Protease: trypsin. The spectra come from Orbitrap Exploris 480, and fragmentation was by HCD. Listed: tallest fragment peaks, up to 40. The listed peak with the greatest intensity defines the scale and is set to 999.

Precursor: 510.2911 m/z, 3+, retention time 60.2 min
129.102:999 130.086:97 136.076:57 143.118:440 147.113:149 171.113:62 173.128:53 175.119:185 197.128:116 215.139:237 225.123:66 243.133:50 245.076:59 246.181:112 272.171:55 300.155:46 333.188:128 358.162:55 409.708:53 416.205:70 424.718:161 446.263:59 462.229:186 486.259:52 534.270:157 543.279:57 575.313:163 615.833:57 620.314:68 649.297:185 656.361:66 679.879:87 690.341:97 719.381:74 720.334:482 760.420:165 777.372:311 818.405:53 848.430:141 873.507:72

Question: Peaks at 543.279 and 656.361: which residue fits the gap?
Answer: The gap is 113.082, which matches leucine or isoleucine (L/I), residue mass 113.084.

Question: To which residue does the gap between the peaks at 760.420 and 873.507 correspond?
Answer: Between the peaks lies a gap of 113.087, matching leucine or isoleucine (L/I), for which the residue mass is 113.084.

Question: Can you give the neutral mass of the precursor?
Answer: It comes to 1527.851 Da, via (m/z − 1.00728) × 3.

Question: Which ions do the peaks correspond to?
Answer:
147.113,y1
246.181,y2
446.263,y4
760.420,y7
873.507,y8
615.833,y11 2+
679.879,y12 2+
171.113,b2
543.279,b5
656.361,b6
129.102,y1-H2O
130.086,y1-NH3
143.118,a2
300.155,internal-LGE
358.162,internal-DEL
486.259,internal-KDEL

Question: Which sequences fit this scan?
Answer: AVKDELLGEKAEVK
How sure: confident

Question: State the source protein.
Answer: Nuclear factor 1 C-type (Nfic, P70255), residues 56 to 69.

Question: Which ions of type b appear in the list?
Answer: b2, b5 and b6.

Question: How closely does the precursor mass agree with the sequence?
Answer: Theoretical m/z = 510.2909, thus error = +0.4 ppm.

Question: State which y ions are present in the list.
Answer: y1, y2, y4, y7, y8, y11 and y12.